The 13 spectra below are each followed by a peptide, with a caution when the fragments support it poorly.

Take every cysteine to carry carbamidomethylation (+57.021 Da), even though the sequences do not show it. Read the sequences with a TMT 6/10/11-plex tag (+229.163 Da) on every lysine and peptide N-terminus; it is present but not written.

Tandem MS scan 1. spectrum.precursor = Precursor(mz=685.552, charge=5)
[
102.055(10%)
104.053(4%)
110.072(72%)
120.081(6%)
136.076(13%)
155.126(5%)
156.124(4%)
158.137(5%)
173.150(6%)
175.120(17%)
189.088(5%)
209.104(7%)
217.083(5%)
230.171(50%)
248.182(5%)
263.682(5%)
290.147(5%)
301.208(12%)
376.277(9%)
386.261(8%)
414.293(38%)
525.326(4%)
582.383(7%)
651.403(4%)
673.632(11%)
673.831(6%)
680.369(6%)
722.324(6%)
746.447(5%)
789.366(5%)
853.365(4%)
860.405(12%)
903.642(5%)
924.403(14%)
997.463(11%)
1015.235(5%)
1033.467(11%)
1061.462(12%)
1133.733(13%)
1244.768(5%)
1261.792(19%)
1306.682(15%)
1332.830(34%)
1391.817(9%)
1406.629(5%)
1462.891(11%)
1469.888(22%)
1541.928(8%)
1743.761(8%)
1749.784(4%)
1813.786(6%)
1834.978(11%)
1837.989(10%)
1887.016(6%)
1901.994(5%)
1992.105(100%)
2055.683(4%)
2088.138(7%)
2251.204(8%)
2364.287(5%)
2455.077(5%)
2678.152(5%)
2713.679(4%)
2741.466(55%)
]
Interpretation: SEM[+15.9949]EMAHLYSLCDAAHAQTEVAKK
P(correct): 90%
Chemical formula: C138[13C]12H242N35[15N]3O46S3
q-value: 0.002
Fragment ions:
376.277 y1+
903.642 y4+
1133.733 y6+
1261.792 y7+
1332.830 y8+
1469.888 y9+
1887.016 y13+
722.324 b4+
853.365 b5+
924.403 b6+
1061.462 b7+
1244.768 y7-NH3+
789.366 b5-CH4SO+
860.405 b6-CH4SO+
997.463 b7-CH4SO+
1406.629 b10-H2O+
1033.467 a7+
102.055 immonium E
104.053 immonium M
110.072 immonium H
136.076 immonium Y
230.171 cleaved tag

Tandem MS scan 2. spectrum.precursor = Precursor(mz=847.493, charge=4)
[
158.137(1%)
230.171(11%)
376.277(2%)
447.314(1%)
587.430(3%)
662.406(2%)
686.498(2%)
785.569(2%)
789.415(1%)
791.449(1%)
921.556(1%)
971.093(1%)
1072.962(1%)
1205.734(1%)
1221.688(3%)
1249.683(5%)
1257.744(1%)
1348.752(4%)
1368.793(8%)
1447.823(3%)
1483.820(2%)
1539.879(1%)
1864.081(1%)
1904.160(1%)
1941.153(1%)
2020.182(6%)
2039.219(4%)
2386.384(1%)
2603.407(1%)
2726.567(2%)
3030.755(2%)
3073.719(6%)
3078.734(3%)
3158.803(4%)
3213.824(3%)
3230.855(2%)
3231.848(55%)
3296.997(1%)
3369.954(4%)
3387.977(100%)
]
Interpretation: no confident match

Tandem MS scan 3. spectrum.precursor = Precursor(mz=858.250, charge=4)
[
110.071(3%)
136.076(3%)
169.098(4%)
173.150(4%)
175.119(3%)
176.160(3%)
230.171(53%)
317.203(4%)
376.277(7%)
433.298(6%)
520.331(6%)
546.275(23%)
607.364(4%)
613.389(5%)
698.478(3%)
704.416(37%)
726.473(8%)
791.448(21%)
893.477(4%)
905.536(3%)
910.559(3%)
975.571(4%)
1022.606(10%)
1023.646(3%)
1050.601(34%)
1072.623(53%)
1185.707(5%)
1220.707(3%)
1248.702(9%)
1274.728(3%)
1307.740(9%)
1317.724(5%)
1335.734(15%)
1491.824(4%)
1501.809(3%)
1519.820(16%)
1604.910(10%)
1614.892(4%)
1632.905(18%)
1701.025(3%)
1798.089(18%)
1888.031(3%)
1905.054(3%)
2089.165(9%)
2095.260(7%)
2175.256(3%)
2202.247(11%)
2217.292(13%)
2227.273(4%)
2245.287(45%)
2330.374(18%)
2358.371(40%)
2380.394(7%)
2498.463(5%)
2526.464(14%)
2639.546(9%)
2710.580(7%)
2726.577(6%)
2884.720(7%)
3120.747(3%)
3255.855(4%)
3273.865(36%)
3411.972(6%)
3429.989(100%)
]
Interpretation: SGGDFKPTSPSLPASKIPALSPSSGK
P(correct): 99%
Chemical formula: C143[13C]16H261N33[15N]4O45
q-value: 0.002
Fragment ions:
376.277 y1+
433.298 y2+
520.331 y3+
607.364 y4+
704.416 y5+
791.448 y6+
975.571 y8+
1072.623 y9+
1185.707 y10+
1701.025 y13+
1798.089 y14+
2095.260 y17+
2380.394 y20+
2884.720 y22+
317.203 b1+
546.275 b4+
1050.601 b6+
1248.702 b8+
1335.734 b9+
1519.820 b11+
1632.905 b12+
1888.031 b15+
2245.287 b16+
2358.371 b17+
2526.464 b19+
2639.546 b20+
2726.577 b21+
1317.724 b9-H2O+
1501.809 b11-H2O+
1614.892 b12-H2O+
2227.273 b16-H2O+
1022.606 a6+
1220.707 a8+
1307.740 a9+
1491.824 a11+
1604.910 a12+
2217.292 a16+
2330.374 a17+
2498.463 a19+
3429.989 precursor+
169.098 int(PA)
613.389 int(PASK)
726.473 int(PASKI)
230.171 cleaved tag

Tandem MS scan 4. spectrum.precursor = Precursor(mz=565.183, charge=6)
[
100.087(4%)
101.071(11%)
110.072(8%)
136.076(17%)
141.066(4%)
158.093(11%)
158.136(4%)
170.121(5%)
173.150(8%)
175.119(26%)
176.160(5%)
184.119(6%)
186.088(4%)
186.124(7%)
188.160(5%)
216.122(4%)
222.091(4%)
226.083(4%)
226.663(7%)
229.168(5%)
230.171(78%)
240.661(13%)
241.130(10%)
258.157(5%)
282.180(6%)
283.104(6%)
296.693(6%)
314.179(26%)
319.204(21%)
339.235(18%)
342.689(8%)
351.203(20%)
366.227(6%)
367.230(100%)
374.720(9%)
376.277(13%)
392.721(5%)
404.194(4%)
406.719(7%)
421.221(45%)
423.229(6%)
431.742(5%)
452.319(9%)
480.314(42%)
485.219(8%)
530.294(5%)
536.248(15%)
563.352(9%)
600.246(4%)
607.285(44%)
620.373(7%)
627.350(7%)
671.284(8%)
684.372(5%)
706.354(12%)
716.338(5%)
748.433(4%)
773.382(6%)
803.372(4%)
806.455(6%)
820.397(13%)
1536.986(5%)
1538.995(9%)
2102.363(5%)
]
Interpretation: no reliable match

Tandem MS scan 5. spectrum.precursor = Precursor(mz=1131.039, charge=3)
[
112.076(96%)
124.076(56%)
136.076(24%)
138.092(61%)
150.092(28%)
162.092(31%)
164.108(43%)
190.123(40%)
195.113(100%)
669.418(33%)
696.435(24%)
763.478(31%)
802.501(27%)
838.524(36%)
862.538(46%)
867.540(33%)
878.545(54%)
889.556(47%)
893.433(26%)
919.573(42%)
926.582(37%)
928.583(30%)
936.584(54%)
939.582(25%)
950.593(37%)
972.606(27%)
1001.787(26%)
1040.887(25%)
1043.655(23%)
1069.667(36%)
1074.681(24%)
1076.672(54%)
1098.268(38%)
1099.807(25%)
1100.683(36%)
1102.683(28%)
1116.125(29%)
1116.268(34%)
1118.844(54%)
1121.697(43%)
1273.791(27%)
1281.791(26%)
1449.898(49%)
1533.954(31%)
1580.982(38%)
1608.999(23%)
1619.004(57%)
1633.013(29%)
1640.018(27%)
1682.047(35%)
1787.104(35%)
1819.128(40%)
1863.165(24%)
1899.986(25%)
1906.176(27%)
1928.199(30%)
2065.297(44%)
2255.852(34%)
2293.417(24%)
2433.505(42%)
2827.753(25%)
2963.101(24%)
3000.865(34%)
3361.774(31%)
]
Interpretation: SNLTSLLVQPISAPLVAKLISSPKAR
P(correct): 60%
Fragment ions:
1100.683 y8+
2433.505 y19+
1273.791 y20++
1608.999 b25++

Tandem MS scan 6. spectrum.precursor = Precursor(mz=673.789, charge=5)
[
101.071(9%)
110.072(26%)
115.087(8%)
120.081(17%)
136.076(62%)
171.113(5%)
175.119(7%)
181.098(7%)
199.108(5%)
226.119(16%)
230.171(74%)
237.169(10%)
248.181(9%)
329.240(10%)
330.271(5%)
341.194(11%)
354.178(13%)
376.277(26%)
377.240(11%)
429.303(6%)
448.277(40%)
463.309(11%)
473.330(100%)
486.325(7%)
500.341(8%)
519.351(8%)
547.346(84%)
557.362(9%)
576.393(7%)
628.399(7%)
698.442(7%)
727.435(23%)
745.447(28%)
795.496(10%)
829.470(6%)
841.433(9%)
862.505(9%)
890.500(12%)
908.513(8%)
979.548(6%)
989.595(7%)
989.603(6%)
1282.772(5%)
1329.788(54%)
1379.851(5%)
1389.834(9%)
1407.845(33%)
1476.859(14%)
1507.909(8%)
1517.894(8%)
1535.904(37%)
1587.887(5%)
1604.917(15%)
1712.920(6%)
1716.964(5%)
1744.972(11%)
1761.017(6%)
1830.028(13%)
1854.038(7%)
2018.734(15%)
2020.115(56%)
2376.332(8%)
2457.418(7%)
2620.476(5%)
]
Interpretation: FAVPTYAAKQPQQFPSRPPPPQPK
P(correct): 99%
Chemical formula: C150[13C]12H249N36[15N]3O38
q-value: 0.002
Fragment ions:
376.277 y1+
473.330 y2+
237.169 y2++
698.442 y4+
795.496 y5+
989.595 y7+
1329.788 y10+
1476.859 y11+
1604.917 y12+
1830.028 y14+
2457.418 y18+
2620.476 y19+
377.240 b1+
448.277 b2+
547.346 b3+
745.447 b5+
908.513 b6+
979.548 b7+
1407.845 b9+
1535.904 b10+
1761.017 b12+
2376.332 b17+
1587.887 y12-NH3+
727.435 b5-H2O+
890.500 b6-H2O+
1389.834 b9-H2O+
1517.894 b10-H2O+
519.351 a3+
1379.851 a9+
1507.909 a10+
171.113 int(AV)
181.098 int(PT-H2O)
199.108 int(PT)
226.119 int(QP)
341.194 int(PSR)
354.178 int(QPQ)
429.303 int(AK)
486.325 int(KQ)
500.341 int(AAK)
557.362 int(AKQ)
628.399 int(AAKQ)
101.071 immonium Q
120.081 immonium F
136.076 immonium Y
230.171 cleaved tag

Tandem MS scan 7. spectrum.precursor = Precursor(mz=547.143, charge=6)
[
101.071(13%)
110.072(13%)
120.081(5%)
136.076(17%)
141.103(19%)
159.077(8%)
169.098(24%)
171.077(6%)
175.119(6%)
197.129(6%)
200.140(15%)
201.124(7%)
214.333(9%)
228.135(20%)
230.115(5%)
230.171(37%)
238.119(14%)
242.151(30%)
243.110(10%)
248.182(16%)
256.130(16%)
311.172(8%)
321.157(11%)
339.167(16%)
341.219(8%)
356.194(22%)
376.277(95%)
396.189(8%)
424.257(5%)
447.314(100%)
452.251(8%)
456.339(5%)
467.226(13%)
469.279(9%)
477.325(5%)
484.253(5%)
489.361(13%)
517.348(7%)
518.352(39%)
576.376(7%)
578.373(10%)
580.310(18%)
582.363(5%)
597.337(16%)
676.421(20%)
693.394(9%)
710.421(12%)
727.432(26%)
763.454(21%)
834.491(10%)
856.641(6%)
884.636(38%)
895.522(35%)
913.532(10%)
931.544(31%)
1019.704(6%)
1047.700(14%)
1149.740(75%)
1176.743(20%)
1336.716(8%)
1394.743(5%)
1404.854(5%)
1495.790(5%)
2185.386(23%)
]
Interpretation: not identified

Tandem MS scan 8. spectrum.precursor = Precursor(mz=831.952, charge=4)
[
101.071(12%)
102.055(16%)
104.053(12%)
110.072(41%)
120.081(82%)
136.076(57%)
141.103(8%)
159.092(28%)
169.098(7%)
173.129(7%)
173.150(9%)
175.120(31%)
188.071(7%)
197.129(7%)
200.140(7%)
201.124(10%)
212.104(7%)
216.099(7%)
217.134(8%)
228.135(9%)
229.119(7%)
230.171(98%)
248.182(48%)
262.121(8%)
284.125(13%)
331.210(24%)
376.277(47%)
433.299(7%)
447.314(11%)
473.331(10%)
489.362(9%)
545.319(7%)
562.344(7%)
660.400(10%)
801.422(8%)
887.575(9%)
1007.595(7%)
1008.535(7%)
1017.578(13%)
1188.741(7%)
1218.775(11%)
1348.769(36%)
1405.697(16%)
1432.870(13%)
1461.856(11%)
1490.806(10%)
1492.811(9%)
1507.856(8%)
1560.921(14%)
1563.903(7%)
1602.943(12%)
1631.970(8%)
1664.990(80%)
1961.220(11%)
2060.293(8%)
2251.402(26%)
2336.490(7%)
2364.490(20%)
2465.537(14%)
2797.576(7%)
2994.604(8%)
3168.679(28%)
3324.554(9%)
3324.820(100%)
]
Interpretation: AKTQLTSMLMMNLESRPVIFEDVGR
P(correct): 90%
Chemical formula: C139[13C]8H248N36[15N]2O42S3
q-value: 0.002
Fragment ions:
175.120 y1+
331.210 y3+
887.575 b4+
1188.741 b7+
660.400 b8++
1432.870 b9+
1563.903 b10+
2994.604 b22+
3324.820 precursor+
101.071 immonium Q
102.055 immonium E
104.053 immonium M
120.081 immonium F
230.171 cleaved tag

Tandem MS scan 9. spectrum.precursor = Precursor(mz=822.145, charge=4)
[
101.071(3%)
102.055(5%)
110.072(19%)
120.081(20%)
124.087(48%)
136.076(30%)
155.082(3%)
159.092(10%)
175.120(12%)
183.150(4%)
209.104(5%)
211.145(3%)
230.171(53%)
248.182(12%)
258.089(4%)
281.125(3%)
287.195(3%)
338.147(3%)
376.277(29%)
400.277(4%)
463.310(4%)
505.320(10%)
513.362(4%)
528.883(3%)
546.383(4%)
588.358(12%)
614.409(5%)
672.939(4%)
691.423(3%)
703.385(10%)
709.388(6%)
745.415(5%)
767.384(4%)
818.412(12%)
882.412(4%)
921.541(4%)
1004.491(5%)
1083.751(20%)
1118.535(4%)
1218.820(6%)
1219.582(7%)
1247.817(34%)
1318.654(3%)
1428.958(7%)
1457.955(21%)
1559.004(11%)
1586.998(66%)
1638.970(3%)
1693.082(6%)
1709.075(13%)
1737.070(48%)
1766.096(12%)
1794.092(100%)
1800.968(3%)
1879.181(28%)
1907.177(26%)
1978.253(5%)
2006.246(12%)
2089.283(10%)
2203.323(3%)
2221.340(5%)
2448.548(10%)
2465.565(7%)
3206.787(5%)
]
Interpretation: not identified

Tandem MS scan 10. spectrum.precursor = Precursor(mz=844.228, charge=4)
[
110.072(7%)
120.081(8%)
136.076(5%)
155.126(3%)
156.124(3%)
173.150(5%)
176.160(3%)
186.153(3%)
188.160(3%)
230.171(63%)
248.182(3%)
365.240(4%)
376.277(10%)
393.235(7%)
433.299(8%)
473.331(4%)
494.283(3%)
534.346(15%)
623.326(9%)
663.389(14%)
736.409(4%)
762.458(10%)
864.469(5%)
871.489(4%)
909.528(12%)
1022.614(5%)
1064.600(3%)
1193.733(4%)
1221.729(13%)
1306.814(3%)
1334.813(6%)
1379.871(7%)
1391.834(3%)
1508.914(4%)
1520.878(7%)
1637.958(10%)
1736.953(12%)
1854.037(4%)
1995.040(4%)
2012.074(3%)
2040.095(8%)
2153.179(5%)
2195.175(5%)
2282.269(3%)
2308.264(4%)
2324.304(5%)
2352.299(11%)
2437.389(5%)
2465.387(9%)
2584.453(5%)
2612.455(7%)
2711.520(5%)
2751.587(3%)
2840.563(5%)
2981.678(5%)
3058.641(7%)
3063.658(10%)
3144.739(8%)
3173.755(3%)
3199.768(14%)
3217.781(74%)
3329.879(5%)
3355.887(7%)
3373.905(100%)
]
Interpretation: YTELQKLGETDEEKLFVETGK
P(correct): 99%
Chemical formula: C141[13C]16H253N29[15N]4O47
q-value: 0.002
Fragment ions:
376.277 y1+
433.299 y2+
534.346 y3+
663.389 y4+
762.458 y5+
909.528 y6+
1022.614 y7+
1379.871 y8+
1508.914 y9+
1637.958 y10+
1854.037 y12+
2040.095 y14+
2153.179 y15+
2751.587 y18+
2981.678 y20+
393.235 b1+
494.283 b2+
623.326 b3+
736.409 b4+
864.469 b5+
1221.729 b6+
1334.813 b7+
1391.834 b8+
1520.878 b9+
1736.953 b11+
1995.040 b13+
2352.299 b14+
2465.387 b15+
2612.455 b16+
871.489 b16+++
2711.520 b17+
2840.563 b18+
365.240 a1+
1193.733 a6+
1306.814 a7+
2324.304 a14+
2437.389 a15+
2584.453 a16+
3373.905 precursor+
120.081 immonium F
136.076 immonium Y
230.171 cleaved tag

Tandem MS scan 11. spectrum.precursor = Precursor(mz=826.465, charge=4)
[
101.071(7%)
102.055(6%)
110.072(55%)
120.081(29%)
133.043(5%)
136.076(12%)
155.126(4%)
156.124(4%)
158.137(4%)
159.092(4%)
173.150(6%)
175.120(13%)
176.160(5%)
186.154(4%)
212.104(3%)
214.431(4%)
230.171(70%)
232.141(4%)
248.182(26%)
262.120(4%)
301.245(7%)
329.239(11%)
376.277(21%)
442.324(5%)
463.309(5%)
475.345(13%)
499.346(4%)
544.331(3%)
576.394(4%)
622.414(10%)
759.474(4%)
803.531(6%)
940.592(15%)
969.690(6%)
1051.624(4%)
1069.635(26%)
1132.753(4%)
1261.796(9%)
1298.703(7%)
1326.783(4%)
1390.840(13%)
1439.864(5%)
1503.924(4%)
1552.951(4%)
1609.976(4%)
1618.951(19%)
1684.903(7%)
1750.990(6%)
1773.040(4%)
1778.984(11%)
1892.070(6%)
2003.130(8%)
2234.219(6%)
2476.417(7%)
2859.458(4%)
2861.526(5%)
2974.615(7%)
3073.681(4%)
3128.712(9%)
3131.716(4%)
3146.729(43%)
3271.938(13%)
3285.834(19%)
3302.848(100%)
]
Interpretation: VLGLKYEEIDCLINDEHTIKGR
P(correct): 99%
Chemical formula: C138[13C]12H247N34[15N]3O43S
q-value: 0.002
Fragment ions:
175.120 y1+
232.141 y2+
803.531 y5+
940.592 y6+
1069.635 y7+
1298.703 y9+
1684.903 y12+
2861.526 y20+
2974.615 y21+
329.239 b1+
442.324 b2+
499.346 b3+
969.690 b5+
1132.753 b6+
1261.796 b7+
1390.840 b8+
1503.924 b9+
1618.951 b10+
1778.984 b11+
1892.070 b12+
2234.219 b15+
3128.712 b21+
1051.624 y7-H2O+
301.245 a1+
1750.990 a11+
3302.848 precursor+
102.055 immonium E
110.072 immonium H
133.043 immonium C(cam)
136.076 immonium Y
230.171 cleaved tag

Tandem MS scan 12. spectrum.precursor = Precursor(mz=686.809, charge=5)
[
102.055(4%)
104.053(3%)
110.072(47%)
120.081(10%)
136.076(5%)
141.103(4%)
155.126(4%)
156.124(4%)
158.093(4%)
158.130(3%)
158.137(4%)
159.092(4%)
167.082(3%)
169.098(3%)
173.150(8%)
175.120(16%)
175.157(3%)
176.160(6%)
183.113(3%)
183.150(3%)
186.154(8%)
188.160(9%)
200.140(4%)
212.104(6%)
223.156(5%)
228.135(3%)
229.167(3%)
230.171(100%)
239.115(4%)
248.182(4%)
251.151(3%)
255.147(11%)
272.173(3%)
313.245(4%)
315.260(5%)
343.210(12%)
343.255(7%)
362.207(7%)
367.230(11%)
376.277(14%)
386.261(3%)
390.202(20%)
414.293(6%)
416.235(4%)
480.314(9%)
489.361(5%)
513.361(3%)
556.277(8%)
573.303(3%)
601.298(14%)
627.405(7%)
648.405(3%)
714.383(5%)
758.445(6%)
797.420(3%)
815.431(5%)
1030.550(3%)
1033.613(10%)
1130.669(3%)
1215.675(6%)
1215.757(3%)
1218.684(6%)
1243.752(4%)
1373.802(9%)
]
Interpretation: none found

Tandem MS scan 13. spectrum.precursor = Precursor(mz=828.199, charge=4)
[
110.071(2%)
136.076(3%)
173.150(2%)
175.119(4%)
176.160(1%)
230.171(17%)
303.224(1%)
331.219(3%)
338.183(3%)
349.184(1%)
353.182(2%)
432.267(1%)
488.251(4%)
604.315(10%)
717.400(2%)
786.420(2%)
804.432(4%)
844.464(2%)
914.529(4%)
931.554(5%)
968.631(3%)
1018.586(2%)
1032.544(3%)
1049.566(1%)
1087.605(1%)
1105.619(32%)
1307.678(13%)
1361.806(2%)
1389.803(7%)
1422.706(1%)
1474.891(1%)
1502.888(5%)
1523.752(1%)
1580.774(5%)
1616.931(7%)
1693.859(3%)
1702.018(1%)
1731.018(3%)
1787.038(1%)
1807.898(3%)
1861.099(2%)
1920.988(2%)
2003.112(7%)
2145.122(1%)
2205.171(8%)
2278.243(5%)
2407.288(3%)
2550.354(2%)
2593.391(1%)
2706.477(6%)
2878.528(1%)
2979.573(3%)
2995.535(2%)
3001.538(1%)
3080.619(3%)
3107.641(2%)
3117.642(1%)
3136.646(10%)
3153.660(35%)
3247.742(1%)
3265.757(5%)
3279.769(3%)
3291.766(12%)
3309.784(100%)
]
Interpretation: TTGDISVEKLNLGTDSDSSPQKSSR
P(correct): 99%
Chemical formula: C130[13C]12H240N35[15N]3O51
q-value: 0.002
Fragment ions:
175.119 y1+
349.184 y3+
931.554 y6+
1018.586 y7+
1105.619 y8+
1307.678 y10+
1422.706 y11+
1523.752 y12+
1580.774 y13+
1693.859 y14+
1807.898 y15+
1920.988 y16+
2278.243 y17+
2407.288 y18+
2593.391 y20+
2706.477 y21+
2878.528 y23+
2979.573 y24+
331.219 b1+
432.267 b2+
604.315 b4+
717.400 b5+
804.432 b6+
1032.544 b8+
1389.803 b9+
1502.888 b10+
1616.931 b11+
1787.038 b13+
2003.112 b15+
2205.171 b17+
914.529 y6-NH3+
1087.605 y8-H2O+
786.420 b6-H2O+
3117.642 b24-H2O+
303.224 a1+
1361.806 a9+
1474.891 a10+
3309.784 precursor+
230.171 cleaved tag

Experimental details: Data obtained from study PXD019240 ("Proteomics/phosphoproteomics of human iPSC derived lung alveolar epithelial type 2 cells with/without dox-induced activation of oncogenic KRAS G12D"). Source species: Homo sapiens. Proteins were proteolysed with trypsin. MS instrument: Q Exactive HF-X. These are deconvoluted peaks, so an ion of higher charge, the precursor included, can appear at its 1+ m/z.